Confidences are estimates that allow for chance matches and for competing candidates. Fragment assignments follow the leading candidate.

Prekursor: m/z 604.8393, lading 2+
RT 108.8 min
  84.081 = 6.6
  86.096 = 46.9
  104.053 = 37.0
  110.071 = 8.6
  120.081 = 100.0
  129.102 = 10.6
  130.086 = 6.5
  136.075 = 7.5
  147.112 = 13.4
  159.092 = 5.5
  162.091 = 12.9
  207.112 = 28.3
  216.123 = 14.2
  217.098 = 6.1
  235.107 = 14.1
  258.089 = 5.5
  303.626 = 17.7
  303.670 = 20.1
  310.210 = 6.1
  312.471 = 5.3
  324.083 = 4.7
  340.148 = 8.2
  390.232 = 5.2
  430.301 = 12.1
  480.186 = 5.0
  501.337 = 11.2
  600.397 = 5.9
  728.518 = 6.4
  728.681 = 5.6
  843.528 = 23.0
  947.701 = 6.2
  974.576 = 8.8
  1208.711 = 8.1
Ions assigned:
  147.112 y1 +K
  430.301 y4 +GLL
  501.337 y5 +A
  843.528 y9
  235.107 b2 +FS
  129.102 y1-H2O
  130.086 y1-NH3
  217.098 b2-H2O
  207.112 a2
  84.081 imm K-NH3
  86.096 imm L/I
  104.053 imm M
  120.081 imm F
Peptide: FSMGSVVAGLLK 0.99
PTMs: none | Formula: C55H93N13O15S | Calculated mass: 1207.6635 Da | Error: +0.5 ppm | Precursor neutral mass: 1207.664 Da

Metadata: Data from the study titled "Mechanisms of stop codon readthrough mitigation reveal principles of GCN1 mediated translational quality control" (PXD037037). Species in the dataset: Caenorhabditis elegans and Homo sapiens. Protein digestion was performed with trypsin. These are HCD spectra acquired on Q Exactive HF.